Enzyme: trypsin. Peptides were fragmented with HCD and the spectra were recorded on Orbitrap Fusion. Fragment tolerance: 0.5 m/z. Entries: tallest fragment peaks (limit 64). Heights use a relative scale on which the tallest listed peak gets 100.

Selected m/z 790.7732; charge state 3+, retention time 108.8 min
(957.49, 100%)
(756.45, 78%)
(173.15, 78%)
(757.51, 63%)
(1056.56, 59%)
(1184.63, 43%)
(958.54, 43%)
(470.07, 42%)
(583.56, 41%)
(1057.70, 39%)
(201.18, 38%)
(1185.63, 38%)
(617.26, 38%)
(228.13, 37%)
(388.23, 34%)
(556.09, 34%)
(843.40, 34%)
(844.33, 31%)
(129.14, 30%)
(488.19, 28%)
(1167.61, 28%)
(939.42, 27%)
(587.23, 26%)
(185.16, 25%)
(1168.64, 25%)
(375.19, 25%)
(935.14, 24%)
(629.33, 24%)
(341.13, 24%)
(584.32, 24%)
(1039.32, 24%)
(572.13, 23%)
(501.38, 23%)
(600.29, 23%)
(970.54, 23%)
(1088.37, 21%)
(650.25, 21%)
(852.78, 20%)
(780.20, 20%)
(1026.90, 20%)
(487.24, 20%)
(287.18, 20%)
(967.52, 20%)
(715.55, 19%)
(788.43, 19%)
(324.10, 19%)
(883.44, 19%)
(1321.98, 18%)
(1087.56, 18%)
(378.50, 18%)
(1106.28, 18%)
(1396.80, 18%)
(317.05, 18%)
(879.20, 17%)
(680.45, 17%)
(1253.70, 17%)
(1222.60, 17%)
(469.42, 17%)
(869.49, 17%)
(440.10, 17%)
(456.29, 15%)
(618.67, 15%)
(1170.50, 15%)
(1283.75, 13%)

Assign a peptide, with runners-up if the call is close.
SIDNGIFVQLVQVNSPASLAGLK - 0.99

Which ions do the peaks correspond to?
129.14 y(1)-H2O | 173.15 a(2) | 201.18 b(2) | 317.05 y(3) | 388.23 y(4) | 487.24 b(5) | 501.38 y(5) | 600.29 b(6) | 756.45 y(8) | 843.40 y(9) | 939.42 y(10)-H2O | 957.49 y(10) | 958.54 y(10) iso1 | 1056.56 y(11) | 1057.70 y(11) iso1 | 1087.56 b(10) | 1167.61 y(12)-NH3 | 1184.63 y(12) | 1185.63 y(12) iso1 | 1283.75 y(13) | 1396.80 y(14)